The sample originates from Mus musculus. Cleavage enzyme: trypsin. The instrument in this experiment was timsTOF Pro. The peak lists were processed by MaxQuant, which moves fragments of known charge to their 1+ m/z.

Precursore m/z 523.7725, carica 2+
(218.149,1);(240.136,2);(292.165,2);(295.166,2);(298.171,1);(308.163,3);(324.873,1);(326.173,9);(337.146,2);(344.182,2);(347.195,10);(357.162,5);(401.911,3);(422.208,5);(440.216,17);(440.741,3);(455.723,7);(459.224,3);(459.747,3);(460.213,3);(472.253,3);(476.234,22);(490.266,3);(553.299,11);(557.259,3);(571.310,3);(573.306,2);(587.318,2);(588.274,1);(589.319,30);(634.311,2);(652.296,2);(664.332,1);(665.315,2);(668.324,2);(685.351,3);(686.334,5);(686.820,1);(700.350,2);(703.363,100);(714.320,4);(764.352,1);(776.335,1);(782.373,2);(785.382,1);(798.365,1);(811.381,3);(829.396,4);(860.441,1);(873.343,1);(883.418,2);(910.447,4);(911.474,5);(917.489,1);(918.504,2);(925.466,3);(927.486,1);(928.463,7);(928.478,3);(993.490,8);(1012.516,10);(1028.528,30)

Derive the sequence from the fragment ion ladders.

The 2+ precursor at m/z 523.7725 corresponds to a neutral mass of 1045.530 Da.

Here is the y series, read from the C-terminus and starting from water plus a proton (19.018):
y2 218.149: +199.131 = maybe A + K; order not shown
y3 347.195: +129.046 = E
y4 476.234: +129.039 = E
y5 589.319: +113.085 = L/I
y6 703.363: +114.044 = N
y 917.489: +214.126 = maybe L/I + T; order not shown
MH+ minus the last y ion: 129.05 = E

b series, N-terminal residue first, counted from a proton (1.007):
b 344.182: +343.175 = residues not identified by this step
b 571.310: +227.128 = maybe A + R, or L/I + N, or Q + V; order not shown
b 700.350: +129.040 = E
b 829.396: +129.046 = E
How far from the last b ion to MH+ minus water? 199.13 = maybe A + K; order not shown

So far the sequence reads E<gap 214.126>NLEE<gap 199.131>, with masses in place of the unread parts. L is written for L/I.

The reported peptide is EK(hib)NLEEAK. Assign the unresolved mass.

The gap of 214.126 is K(hib), calculated 214.132.
The gap of 199.131 is AK, calculated 199.132.
Whole peptide: calculated 1045.529 Da, measured 1045.530.

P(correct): 90%
Assignments: y6 = 703.363, y5 = 589.319, y4 = 476.234, b3-H2O = 440.216, b4-H2O = 553.299, y3 = 347.195, b2-H2O = 326.173, y6-NH3 = 686.334, b6 = 829.396, b4 = 571.310, b6-H2O = 811.381, y6-H2O = 685.351, y5++ = 295.166, b5 = 700.350, b7-NH3 = 883.418, b2 = 344.182, y2 = 218.149, y7 = 917.489